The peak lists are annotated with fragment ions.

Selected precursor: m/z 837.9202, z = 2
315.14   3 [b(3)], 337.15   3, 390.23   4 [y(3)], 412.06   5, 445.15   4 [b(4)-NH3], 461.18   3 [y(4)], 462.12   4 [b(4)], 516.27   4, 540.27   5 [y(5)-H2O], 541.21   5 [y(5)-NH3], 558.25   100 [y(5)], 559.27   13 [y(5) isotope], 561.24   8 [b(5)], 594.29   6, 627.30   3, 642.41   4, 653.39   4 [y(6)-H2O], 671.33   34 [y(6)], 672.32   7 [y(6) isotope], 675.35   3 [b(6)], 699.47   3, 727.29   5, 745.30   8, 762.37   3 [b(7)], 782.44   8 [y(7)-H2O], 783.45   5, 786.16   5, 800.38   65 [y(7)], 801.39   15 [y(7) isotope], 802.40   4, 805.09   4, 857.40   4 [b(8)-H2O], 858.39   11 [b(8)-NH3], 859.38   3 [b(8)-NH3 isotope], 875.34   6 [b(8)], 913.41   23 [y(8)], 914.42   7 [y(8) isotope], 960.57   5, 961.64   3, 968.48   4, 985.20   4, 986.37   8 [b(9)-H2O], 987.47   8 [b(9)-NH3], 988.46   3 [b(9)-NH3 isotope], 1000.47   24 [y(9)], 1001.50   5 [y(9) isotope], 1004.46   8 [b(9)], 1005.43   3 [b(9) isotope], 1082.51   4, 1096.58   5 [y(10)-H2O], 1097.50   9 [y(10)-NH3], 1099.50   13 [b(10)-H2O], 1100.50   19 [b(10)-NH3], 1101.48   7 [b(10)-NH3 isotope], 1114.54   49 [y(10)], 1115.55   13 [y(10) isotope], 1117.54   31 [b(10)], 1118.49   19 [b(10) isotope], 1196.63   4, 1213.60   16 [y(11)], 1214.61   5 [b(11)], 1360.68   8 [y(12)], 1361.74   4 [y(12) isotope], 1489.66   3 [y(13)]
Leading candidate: GQEFVNSIELPANEK
Confidence: near certain
Competing matches: none close
Modified residues: none; Monoisotopic mass: 1673.8261 Da; Error: -0.1 ppm; Intensity explained: 88%; Backbone bonds with an ion: 11 of 14; Observed mass: 1673.826 Da; Residues the ladder does not order: G1-Q2, N13-K15

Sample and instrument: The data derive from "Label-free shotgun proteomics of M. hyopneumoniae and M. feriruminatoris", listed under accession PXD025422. Organisms in this study: Mesomycoplasma hyopneumoniae 232 and Mycoplasma feriruminatoris. Whole-proteome label-free shotgun comparison of a slow-growing mycoplasma (M. hyopneumoniae) and a fast-growing one (M. feriruminatoris) to study proteome features linked to growth rate. Cells of each species were grown in their own medium, lysed with urea or SDS buffer, with two biological replicates per condition and species. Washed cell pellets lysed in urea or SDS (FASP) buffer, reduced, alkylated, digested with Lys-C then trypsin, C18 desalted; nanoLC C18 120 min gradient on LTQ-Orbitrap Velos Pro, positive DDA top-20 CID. Conditions of this sample: strain: 232; material: cells; medium: Hayflick medium without glucose with 0.5% sodium pyruvate; time: 48 h growth. Cleaved with trypsin. Acquisition: CID on LTQ Orbitrap Velos. Fragment masses are of low resolution, good to about 0.5 m/z.